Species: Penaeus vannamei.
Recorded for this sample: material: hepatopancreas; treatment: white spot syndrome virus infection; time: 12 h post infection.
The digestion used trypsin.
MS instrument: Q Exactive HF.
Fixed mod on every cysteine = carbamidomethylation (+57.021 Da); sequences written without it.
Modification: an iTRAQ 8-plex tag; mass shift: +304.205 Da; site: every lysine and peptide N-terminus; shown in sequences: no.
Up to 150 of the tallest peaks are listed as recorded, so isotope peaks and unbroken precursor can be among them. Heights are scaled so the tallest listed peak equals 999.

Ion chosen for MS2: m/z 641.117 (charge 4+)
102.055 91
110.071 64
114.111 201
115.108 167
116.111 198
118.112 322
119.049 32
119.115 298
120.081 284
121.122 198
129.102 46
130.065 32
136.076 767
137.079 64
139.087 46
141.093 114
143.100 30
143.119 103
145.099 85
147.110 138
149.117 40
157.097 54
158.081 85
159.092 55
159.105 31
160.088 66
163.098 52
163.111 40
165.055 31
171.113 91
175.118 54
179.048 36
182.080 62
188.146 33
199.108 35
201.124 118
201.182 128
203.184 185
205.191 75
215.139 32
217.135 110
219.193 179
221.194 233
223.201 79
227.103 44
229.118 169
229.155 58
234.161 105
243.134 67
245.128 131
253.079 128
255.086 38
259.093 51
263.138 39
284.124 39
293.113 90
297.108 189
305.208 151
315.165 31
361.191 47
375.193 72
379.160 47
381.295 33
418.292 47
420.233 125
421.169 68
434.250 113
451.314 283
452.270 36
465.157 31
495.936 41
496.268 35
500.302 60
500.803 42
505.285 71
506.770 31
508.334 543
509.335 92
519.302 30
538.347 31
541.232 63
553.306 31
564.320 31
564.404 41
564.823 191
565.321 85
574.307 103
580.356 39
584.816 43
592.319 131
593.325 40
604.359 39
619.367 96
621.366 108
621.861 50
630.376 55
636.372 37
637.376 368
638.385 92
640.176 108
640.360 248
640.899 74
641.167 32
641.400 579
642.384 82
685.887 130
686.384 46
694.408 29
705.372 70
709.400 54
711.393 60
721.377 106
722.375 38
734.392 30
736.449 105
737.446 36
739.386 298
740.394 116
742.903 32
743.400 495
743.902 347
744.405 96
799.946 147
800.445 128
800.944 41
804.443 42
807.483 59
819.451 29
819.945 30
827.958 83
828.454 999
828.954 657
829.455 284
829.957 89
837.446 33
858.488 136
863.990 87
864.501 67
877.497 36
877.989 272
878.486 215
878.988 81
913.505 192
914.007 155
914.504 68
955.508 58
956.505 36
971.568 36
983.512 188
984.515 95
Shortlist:
1. DFKELEDLGVAVEGK - 99%
Theoretical neutral mass: 2560.4516 Da; Explained intensity: 48%; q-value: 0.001; Protein's organism: Penaeus vannamei; Stretches of unproven order: F2-K3
Fragment assignments: 451.314 y1, 508.334 y2, 637.376 y3, 736.449 y4, 807.483 y5, 420.233 b1, 500.302 b3(2+), 564.823 b4(2+), 621.366 b5(2+), 685.887 b6(2+), 743.400 b7(2+), 799.946 b8(2+), 828.454 b9(2+), 877.989 b10(2+), 913.505 b11(2+), 619.367 y3-H2O, 734.392 b7-H2O(2+), 819.451 b9-H2O(2+), 102.055 imm E, 305.208 cleaved tag, 114.111 tag reporter, 115.108 tag reporter, 116.111 tag reporter, 118.112 tag reporter, 119.115 tag reporter, 121.122 tag reporter, 500.803 b3(2+) 13C, 509.335 y2 13C, 565.321 b4(2+) 13C, 638.385 y3 13C, 686.384 b6(2+) 13C, 737.446 y4 13C, 743.902 b7(2+) 13C, 744.405 b7(2+) 13C2, 800.445 b8(2+) 13C, 800.944 b8(2+) 13C2, 819.945 b9-H2O(2+) 13C, 828.954 b9(2+) 13C, 829.455 b9(2+) 13C2, 829.957 b9(2+) 13C3, 878.486 b10(2+) 13C, 878.988 b10(2+) 13C2, 914.007 b11(2+) 13C, 914.504 b11(2+) 13C2